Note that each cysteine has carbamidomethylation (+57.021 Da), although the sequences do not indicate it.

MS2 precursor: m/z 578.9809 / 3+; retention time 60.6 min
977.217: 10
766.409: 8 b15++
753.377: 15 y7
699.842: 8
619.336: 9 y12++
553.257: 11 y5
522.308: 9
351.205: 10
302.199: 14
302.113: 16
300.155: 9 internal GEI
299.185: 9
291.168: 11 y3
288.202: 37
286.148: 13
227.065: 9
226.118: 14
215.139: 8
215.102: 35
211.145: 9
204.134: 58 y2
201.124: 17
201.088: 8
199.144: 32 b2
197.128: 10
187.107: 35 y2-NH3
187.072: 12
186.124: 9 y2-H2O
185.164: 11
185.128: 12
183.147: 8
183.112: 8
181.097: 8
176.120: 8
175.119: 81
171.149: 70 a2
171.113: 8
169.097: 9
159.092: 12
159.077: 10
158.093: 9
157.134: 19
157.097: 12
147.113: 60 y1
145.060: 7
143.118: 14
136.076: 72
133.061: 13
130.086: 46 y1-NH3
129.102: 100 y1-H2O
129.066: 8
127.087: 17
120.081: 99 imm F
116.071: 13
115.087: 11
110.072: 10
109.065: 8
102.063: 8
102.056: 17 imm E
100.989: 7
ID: VVGEIAGDKITVDFSGK 0.90
Theoretical neutral mass: 1733.9200 Da; Share of listed intensity explained: 48%; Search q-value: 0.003; Taxon: Phaeodactylum tricornutum

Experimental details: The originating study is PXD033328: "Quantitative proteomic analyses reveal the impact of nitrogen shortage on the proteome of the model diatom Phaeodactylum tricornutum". organism=Phaeodactylum tricornutum. Sample details: strain: Pt1 CCMP2561; material: cells; time: 7 days. Protein cleavage by trypsin. Fragmentation by HCD; spectra measured on Q Exactive HF.